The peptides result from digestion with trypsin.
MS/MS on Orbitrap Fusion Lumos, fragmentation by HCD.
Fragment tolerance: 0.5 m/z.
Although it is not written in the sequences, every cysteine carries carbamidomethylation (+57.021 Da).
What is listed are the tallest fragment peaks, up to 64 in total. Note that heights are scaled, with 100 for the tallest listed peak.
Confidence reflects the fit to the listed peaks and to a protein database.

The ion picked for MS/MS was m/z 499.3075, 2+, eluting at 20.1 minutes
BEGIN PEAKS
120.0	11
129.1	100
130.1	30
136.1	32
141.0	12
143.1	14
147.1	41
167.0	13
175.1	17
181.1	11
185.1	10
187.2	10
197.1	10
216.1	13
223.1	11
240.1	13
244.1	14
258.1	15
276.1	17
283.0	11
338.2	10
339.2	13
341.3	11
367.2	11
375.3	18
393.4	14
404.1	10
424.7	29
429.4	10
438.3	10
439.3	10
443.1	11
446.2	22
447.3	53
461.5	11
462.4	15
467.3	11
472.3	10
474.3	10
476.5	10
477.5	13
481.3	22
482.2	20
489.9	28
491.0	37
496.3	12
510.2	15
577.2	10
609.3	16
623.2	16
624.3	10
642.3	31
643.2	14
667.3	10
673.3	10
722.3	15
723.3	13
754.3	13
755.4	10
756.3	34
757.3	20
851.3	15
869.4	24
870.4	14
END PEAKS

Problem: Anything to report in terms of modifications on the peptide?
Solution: None to report.

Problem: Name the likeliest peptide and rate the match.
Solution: KLNPAVVEK
Match probability: 99%
Other contenders: none close

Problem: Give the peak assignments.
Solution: [(147.1, "y1"), (276.1, "y2"), (375.3, "y3"), (474.3, "y4"), (642.3, "y6"), (756.3, "y7"), (869.4, "y8"), (623.2, "b6"), (722.3, "b7"), (851.3, "b8"), (129.1, "y1-H2O"), (338.2, "b3-H2O"), (339.2, "b3-NH3"), (643.2, "y6 M+1"), (757.3, "y7 M+1"), (870.4, "y8 M+1")]

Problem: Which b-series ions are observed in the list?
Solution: b6, b7 and b8.